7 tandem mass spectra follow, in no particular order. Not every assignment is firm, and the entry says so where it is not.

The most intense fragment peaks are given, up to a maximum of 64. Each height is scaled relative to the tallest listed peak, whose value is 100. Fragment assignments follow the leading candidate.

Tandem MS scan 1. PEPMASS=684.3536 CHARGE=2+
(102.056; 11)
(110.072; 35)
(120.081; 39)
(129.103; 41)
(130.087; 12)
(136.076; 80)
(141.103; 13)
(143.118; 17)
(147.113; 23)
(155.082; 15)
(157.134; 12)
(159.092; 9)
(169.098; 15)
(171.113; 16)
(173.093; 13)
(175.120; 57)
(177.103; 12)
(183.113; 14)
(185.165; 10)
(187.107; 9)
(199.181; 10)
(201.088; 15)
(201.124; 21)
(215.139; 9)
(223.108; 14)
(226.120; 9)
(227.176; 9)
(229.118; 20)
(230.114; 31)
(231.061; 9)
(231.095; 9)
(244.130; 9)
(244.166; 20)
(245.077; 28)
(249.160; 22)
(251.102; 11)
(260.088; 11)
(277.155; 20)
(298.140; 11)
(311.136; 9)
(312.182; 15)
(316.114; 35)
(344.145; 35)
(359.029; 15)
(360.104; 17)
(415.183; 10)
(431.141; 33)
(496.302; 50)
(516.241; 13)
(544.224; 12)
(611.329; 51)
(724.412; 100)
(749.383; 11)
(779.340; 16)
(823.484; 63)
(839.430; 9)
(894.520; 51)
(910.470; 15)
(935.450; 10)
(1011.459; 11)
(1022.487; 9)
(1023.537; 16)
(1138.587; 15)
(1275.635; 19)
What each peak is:
m/z 175.12: y1
m/z 312.18: y2
m/z 496.30: y4
m/z 611.33: y5
m/z 724.41: y6
m/z 823.48: y7
m/z 894.52: y8
m/z 1138.59: y10
m/z 229.12: b2
m/z 344.15: b3
m/z 544.22: b5
m/z 201.12: a2
m/z 316.11: internal DEA
m/z 360.10: internal DDE
m/z 415.18: internal DEAV
m/z 431.14: internal DDEA
m/z 102.06: imm(E)
m/z 110.07: imm(H)
Candidate peptides: {"LDDEAVIDALHR picked at isotope +1": 0.99}
PTMs: none
Theoretical neutral mass: 1365.6888 Da
Bond coverage: 9 of 11
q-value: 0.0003
Precursor neutral mass: 1366.693 Da (M+1 peak)
Order not fixed by the main ion series: L1-D2, A9-L10

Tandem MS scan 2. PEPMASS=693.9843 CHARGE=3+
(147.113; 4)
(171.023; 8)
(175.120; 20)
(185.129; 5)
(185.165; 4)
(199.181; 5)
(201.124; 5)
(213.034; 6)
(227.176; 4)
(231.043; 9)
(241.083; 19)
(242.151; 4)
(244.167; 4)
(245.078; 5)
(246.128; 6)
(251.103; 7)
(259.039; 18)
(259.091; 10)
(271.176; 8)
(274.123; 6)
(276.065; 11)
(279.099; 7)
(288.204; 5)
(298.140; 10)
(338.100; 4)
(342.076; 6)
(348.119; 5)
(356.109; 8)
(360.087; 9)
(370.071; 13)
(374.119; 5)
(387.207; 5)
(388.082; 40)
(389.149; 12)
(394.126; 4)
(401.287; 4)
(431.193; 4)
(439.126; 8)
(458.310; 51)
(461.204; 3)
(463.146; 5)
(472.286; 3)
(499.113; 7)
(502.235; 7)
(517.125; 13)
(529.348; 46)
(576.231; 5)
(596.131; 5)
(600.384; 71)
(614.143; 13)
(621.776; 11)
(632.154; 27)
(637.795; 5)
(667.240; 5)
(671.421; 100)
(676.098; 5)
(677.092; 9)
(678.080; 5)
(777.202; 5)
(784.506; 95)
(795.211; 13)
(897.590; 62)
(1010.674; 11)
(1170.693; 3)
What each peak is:
m/z 175.12: y1
m/z 288.20: y2
m/z 401.29: y3
m/z 458.31: y4
m/z 529.35: y5
m/z 600.38: y6
m/z 671.42: y7
m/z 784.51: y8
m/z 897.59: y9
m/z 1010.67: y10
m/z 259.04: b2
m/z 388.08: b3
m/z 517.13: b4
m/z 632.15: b5
m/z 795.21: b6
m/z 271.18: y2-NH3
m/z 370.07: b3-H2O
m/z 499.11: b4-H2O
m/z 614.14: b5-H2O
m/z 777.20: b6-H2O
m/z 231.04: a2
m/z 360.09: a3
m/z 185.13: internal LA
m/z 199.18: internal II-CO
m/z 227.18: internal II
m/z 241.08: internal EE-H2O
m/z 242.15: internal AGL
m/z 245.08: internal DE
m/z 246.13: internal C(cam)I-CO
m/z 251.10: internal DY-CO
m/z 259.09: internal EE
m/z 274.12: internal C(cam)I
m/z 276.07: internal DC(cam)
m/z 279.10: internal DY
m/z 356.11: internal DEE-H2O
m/z 374.12: internal DEE
m/z 387.21: internal C(cam)II
m/z 389.15: internal DC(cam)I
m/z 394.13: internal DYD
m/z 439.13: internal YDC(cam)
m/z 502.24: internal DC(cam)II
Candidate peptides: {"C(pyrocam)DEEDYDC(cam)IILAAAGLLR": 0.75, "something unlisted": 0.25}
Precursor neutral mass: 2078.931 Da

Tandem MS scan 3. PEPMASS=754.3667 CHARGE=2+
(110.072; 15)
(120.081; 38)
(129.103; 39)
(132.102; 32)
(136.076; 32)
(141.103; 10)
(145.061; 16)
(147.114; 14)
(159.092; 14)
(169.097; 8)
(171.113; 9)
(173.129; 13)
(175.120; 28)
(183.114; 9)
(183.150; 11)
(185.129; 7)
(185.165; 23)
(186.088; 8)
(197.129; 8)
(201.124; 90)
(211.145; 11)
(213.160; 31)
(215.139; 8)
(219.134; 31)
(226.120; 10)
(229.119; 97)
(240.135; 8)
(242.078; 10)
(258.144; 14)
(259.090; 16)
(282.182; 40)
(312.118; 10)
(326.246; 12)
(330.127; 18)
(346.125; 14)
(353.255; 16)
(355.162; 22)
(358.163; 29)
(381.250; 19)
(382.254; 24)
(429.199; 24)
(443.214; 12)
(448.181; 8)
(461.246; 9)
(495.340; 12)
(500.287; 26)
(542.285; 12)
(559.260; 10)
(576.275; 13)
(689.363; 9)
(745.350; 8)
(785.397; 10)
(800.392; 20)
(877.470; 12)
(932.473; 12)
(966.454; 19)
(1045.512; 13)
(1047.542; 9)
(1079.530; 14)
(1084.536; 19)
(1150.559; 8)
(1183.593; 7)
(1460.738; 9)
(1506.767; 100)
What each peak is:
m/z 132.10: y1
m/z 219.13: y2
m/z 966.45: y9
m/z 1079.53: y10
m/z 229.12: b2
m/z 358.16: b3
m/z 429.20: b4
m/z 542.29: b5
m/z 785.40: b7
m/z 932.47: b8
m/z 258.14: y3-H2O
m/z 201.12: a2
m/z 443.21: internal EEAL
m/z 448.18: internal DFNA
m/z 120.08: imm(F)
Candidate peptides: {"VEEALKDFNAS(fo)GSL": 0.85, "something unlisted": 0.15}
PTMs: formylation on S11
Theoretical neutral mass: 1506.7202 Da
Bond coverage: 8 of 13
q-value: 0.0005
Precursor neutral mass: 1506.719 Da
Order not fixed by the main ion series: V1-E2, K6-D7, N9-G12

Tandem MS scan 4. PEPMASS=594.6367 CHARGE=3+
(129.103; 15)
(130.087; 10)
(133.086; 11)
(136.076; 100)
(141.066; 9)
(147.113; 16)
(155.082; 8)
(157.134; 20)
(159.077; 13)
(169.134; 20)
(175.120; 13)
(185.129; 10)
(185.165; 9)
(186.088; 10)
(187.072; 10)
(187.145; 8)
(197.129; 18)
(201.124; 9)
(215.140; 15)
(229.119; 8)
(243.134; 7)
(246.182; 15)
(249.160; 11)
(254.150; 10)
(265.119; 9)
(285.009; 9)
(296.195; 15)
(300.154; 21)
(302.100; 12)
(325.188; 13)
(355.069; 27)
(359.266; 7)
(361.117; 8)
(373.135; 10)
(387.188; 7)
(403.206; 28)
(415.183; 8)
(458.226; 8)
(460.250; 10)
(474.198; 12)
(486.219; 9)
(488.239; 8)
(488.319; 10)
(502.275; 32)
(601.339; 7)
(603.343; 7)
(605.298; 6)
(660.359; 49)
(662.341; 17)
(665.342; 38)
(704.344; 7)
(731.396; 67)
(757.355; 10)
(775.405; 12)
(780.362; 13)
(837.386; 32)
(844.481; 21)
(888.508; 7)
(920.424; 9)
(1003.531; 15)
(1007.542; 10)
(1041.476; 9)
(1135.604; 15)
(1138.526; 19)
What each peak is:
m/z 147.11: y1
m/z 246.18: y2
m/z 359.27: y3
m/z 603.34: y5
m/z 660.36: y6
m/z 731.40: y7
m/z 844.48: y8
m/z 1007.54: y9
m/z 1135.60: y11
m/z 187.07: b2
m/z 129.10: y1-H2O
m/z 130.09: y1-NH3
m/z 757.36: b8-H2O
m/z 920.42: b9-H2O
m/z 159.08: a2
m/z 254.15: internal PVG
m/z 302.10: internal GDE
m/z 325.19: internal PVGA
m/z 373.14: internal AGDE
m/z 415.18: internal GDEI
m/z 601.34: internal PVGAYL
m/z 136.08: imm(Y)
Candidate peptides: {"GQ(deam)YTPVGAYLAGDEIVK": 0.80, "GQYTPVGAYLAGDEIVK picked at isotope +1": 0.10}
Either deamidation, or the instrument picked a heavier isotope.
Precursor neutral mass: 1780.888 Da

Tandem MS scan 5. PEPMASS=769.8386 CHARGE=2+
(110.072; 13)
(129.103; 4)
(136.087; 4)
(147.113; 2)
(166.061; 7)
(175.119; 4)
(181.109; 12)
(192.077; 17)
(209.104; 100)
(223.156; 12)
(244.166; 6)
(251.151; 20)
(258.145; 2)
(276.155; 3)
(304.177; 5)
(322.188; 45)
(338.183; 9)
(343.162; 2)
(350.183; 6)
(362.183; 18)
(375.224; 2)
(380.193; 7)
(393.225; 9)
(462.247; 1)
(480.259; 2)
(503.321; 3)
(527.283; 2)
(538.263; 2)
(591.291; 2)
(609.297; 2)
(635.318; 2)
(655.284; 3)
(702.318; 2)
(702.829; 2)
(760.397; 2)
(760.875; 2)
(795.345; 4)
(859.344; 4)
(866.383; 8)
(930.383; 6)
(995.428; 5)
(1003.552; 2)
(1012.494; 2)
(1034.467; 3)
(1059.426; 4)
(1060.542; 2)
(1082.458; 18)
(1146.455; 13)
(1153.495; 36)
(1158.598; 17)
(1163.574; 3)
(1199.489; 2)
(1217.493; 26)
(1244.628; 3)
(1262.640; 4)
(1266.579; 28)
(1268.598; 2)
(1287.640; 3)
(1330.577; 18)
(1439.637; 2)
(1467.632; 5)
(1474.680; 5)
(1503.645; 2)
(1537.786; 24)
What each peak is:
m/z 175.12: y1
m/z 338.18: y2
m/z 538.26: y4
m/z 859.34: y6
m/z 930.38: y7
m/z 1059.43: y8
m/z 1146.46: y9
m/z 1217.49: y10
m/z 1330.58: y11
m/z 1467.63: y12
m/z 209.10: b2
m/z 322.19: b3
m/z 393.23: b4
m/z 480.26: b5
m/z 609.30: b6
m/z 795.35: y6-CH4SO
m/z 866.38: y7-CH4SO
m/z 995.43: y8-CH4SO
m/z 1082.46: y9-CH4SO
m/z 1153.50: y10-CH4SO
m/z 1199.49: y10-H2O
m/z 1266.58: y11-CH4SO
m/z 304.18: b3-H2O
m/z 462.25: b5-H2O
m/z 591.29: b6-H2O
m/z 181.11: a2
m/z 223.16: internal HI-CO
m/z 251.15: internal HI
m/z 110.07: imm(H)
Candidate peptides: {"AHIASEAC(pam)M(ox)AEYR": 0.75, "something unlisted": 0.25}
Precursor neutral mass: 1537.663 Da

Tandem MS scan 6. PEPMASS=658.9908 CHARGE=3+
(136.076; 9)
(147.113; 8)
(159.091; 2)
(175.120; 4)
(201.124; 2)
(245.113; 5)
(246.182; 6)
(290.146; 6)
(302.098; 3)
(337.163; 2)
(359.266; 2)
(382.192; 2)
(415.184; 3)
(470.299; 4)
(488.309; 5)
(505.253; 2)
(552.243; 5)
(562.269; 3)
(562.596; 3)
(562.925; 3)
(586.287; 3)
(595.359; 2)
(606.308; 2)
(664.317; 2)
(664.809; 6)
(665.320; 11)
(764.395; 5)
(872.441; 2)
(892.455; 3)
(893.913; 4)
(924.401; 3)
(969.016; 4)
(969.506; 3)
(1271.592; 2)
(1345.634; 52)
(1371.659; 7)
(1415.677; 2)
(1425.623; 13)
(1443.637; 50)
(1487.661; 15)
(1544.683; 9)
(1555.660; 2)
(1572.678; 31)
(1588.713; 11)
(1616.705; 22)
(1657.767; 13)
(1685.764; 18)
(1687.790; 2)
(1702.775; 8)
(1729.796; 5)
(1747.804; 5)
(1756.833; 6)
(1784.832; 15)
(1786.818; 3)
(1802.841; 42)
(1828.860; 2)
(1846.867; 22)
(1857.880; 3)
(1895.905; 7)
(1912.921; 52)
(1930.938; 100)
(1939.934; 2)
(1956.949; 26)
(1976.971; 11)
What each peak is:
m/z 147.11: y1
m/z 246.18: y2
m/z 359.27: y3
m/z 488.31: y4
m/z 505.25: b4
m/z 1487.66: b14
m/z 1616.71: b15
m/z 1729.80: b16
m/z 1828.86: b17
m/z 470.30: y4-H2O
m/z 1588.71: a15
m/z 136.08: imm(Y)
Candidate peptides: {"RGQYTPVGAYLAGDEIVK and a calcium ion in place of two protons (+37.947 Da), position not fixed by the fragments": 0.35, "something unlisted": 0.65}
Precursor neutral mass: 1973.951 Da

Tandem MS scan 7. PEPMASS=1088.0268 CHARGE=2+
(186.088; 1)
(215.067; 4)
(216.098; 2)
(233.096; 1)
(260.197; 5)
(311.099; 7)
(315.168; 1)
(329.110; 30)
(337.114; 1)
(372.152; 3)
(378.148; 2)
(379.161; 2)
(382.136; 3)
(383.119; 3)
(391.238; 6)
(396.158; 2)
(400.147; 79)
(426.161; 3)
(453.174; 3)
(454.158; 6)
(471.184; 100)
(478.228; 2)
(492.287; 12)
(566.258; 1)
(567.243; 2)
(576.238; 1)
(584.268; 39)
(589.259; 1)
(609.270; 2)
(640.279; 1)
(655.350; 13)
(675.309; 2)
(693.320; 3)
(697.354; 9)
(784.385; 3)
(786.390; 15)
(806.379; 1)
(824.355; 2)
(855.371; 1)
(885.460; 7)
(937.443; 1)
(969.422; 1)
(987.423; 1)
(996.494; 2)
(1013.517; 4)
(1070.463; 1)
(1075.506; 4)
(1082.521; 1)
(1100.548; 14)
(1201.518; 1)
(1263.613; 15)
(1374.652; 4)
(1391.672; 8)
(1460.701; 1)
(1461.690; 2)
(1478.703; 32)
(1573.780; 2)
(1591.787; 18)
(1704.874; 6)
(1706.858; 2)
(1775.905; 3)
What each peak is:
m/z 260.20: y2
m/z 391.24: y3
m/z 492.29: y4
m/z 655.35: y5
m/z 786.39: y6
m/z 885.46: y7
m/z 1013.52: y8
m/z 1100.55: y9
m/z 1263.61: y10
m/z 1391.67: y11
m/z 1478.70: y12
m/z 1591.79: y13
m/z 1704.87: y14
m/z 1775.91: y15
m/z 215.07: b2
m/z 329.11: b3
m/z 400.15: b4
m/z 471.18: b5
m/z 584.27: b6
m/z 697.35: b7
m/z 784.39: b8
m/z 1075.51: b10
m/z 996.49: y8-NH3
m/z 1374.65: y11-NH3
m/z 1460.70: y12-H2O
m/z 1461.69: y12-NH3
m/z 1573.78: y13-H2O
m/z 311.10: b3-H2O
m/z 382.14: b4-H2O
m/z 383.12: b4-NH3
m/z 453.17: b5-H2O
m/z 454.16: b5-NH3
m/z 566.26: b6-H2O
m/z 567.24: b6-NH3
m/z 372.15: a4
m/z 186.09: internal AN
m/z 216.10: internal SQ
m/z 233.10: internal TM
m/z 315.17: internal SQV
m/z 378.15: internal MYT-H2O
m/z 379.16: internal SQY
m/z 396.16: internal MYT
m/z 478.23: internal YSQV
Candidate peptides: {"(fo)-DANAALLSQYSQVMYTMLK": 0.75, "something unlisted": 0.25}
Precursor neutral mass: 2174.039 Da

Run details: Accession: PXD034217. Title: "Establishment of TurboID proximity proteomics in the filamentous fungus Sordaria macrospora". The biological material was derived from Sordaria macrospora. Proteolysis: trypsin. The mass spectrometer was Q Exactive HF. Fragments with a clear isotope pattern were recalculated as singly charged ions.